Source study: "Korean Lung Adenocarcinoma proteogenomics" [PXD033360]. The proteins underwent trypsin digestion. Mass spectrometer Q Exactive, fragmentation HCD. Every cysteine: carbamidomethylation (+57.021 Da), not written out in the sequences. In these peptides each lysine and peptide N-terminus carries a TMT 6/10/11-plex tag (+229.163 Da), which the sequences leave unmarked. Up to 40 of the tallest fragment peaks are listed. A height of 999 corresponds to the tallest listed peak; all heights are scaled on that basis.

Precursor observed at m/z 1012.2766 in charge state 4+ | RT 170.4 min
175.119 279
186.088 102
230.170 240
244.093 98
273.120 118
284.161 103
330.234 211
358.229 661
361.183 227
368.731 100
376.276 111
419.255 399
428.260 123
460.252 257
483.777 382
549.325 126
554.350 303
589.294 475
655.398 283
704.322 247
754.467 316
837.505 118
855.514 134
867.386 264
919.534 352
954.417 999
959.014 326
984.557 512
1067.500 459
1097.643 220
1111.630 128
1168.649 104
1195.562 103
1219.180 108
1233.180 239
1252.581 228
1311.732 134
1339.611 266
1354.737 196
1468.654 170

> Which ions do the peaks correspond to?
175.119,y1 +R
361.183,y3 +GE
460.252,y4 +V
589.294,y5 +E
704.322,y6 +D
867.386,y7 +Y
954.417,y8 +S
1067.500,y9 +I
1195.562,y10 +Q
1252.581,y11 +G
1339.611,y12 +S
1468.654,y13 +E
358.229,b1 +Q
554.350,b3 +PV
655.398,b4 +T
754.467,b5 +V
855.514,b6 +T
984.557,b7 +E
1097.643,b8 +L
1311.732,b10 +VD
919.534,b15^2
1111.630,b19^2
1168.649,b20^2 +N
1233.180,b21^2 +E
837.505,b6-18
330.234,a1
186.088,GQ internal
244.093,NE internal
273.120,SGQ internal
230.170,tag ion

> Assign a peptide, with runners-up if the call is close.
QPVTVTELVDSGILRPSTVNELESGQISYDEVGER [99%]